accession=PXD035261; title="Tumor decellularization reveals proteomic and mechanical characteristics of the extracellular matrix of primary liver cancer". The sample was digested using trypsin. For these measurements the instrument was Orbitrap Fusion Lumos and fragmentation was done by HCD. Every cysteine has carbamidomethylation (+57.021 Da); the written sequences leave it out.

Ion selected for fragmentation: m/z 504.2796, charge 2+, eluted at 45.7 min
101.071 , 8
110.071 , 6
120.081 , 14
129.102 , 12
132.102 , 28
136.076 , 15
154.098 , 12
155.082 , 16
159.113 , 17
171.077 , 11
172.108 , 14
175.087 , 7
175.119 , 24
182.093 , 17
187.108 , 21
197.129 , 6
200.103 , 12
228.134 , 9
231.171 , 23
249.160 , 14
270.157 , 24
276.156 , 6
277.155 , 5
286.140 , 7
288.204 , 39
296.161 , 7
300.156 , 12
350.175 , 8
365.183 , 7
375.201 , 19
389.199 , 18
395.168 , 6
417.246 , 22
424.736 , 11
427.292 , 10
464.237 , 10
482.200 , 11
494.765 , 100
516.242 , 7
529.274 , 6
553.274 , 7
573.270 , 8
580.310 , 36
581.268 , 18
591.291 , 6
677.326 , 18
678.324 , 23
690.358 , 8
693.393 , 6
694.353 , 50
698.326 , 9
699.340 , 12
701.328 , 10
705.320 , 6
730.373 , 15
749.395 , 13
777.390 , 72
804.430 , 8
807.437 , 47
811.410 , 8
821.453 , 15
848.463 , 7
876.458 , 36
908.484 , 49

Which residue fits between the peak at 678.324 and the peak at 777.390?
Spacing 99.066 -> valine (V), residue mass 99.068.

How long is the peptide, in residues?
Length: 9 residues.

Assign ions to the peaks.
y1 = 132.102 | y2 = 231.171 | y4 = 427.292 | y6 = 693.393 | y7 = 821.453 | y8 = 908.484 | b2 = 187.108 | b5 = 581.268 | b6 = 678.324 | b7 = 777.390 | b7++ = 389.199 | b8 = 876.458 | y7-NH3 = 804.430 | a2 = 159.113 | a5 = 553.274 | a7 = 749.395 | a8 = 848.463 | int(QEH) = 395.168 | int(SQEH) = 482.200 | Imm-Q = 101.071 | Imm-H = 110.071

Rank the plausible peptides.
VSQEHPVVL
Match confidence: high

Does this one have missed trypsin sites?
None present.